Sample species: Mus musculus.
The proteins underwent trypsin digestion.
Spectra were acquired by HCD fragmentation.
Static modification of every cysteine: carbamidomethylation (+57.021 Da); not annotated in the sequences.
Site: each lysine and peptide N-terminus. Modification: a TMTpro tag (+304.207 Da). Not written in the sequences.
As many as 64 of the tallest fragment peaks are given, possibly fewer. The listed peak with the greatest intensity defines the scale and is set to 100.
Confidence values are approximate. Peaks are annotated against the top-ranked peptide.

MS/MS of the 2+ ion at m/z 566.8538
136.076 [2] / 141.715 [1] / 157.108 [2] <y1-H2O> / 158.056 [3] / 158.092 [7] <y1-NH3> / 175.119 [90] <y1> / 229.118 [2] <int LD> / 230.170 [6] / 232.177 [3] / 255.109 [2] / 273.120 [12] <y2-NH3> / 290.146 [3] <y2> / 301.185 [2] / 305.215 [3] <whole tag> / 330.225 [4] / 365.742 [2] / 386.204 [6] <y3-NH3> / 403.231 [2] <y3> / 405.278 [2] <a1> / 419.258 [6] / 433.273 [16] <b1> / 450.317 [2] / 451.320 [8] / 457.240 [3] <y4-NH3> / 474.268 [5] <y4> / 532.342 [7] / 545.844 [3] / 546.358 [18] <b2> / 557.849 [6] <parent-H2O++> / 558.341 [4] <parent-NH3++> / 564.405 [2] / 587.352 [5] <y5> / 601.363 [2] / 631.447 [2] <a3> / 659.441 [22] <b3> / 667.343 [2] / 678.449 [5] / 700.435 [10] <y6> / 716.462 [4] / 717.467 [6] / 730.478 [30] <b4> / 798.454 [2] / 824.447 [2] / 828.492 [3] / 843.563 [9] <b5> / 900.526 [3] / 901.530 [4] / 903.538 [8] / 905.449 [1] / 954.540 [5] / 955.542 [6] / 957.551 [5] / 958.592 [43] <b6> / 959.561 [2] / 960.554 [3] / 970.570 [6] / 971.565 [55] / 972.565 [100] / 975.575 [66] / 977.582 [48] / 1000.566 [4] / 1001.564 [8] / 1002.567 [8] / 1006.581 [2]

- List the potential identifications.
  QLLALDR
Certainty: 99%
Other contenders: nothing close

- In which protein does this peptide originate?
  Dual specificity protein phosphatase 26 (Dusp26, Q9D700), residues 197 to 203.

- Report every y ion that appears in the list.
  y1, y2, y3, y4, y5 and y6.

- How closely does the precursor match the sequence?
  The calculated m/z comes out at 566.8541, for an error of -0.5 ppm.